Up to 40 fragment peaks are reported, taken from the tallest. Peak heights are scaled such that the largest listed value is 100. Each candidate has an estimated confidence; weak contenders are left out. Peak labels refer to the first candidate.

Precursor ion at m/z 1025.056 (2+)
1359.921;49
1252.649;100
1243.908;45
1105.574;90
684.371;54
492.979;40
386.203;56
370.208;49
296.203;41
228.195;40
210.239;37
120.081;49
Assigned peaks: {"1252.649": "y11+", "1105.574": "y10+", "386.203": "b5+", "684.371": "b8+", "120.081": "Imm-F", "370.208": "int AALN"}
Putative peptide: TAAAALNALFPSDYVQGVLK (prob. 0.60)

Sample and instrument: Organism of origin: Trypanosoma brucei. The proteins underwent trypsin digestion. Data acquired on Q Exactive. The peak lists were processed by MaxQuant, which moves fragments of known charge to their 1+ m/z.